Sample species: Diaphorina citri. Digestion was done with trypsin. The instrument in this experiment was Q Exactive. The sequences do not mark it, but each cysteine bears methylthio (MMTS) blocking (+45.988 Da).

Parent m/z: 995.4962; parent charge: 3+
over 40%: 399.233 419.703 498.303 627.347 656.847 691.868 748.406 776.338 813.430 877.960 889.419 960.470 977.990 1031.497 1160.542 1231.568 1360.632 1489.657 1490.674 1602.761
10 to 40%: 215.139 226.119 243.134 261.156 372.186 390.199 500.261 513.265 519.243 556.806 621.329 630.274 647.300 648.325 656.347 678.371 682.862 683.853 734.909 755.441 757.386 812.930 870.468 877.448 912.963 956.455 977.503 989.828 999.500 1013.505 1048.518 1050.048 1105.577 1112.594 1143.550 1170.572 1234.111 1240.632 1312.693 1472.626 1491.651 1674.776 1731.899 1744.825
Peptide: RLEVEKDELQAALEEAEAALEQEENK, confident, 99%
Mods: none
Calculated mass: 2983.4622 Da
Bond coverage: 22 of 25
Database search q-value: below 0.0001
Protein: Myosin heavy chain, muscle-like (LOC103512418, A0A3Q0IZQ4)
Residues: 838-863
Precursor neutral mass: 2983.467 Da
Marked peaks:
internal-LE-CO: 215.139
internal-LE: 243.134
y2: 261.156
y3-H2O: 372.186
y3: 390.199
b3: 399.233
b4: 498.303
b8++: 500.261
y4: 519.243
b9++: 556.806
b5: 627.347
y5-NH3: 630.274
y5: 647.300
b11++: 656.347
b11++ 13C: 656.847
b12-H2O++: 682.862
b12++: 691.868
b13++: 748.406
b6: 755.441
y6: 776.338
b14++: 812.930
b7: 870.468
b15++: 877.448
y7: 889.419
b16++: 912.963
y8: 960.470
b17++: 977.503
p-NH3+++: 989.828
b8: 999.500
y9-H2O: 1013.505
y9: 1031.497
b19++: 1048.518
b9: 1112.594
y10: 1160.542
y21-H2O++: 1170.572
y11: 1231.568
b10: 1240.632
y12: 1360.632
y13-NH3: 1472.626
y13: 1489.657
y14: 1602.761
y16: 1744.825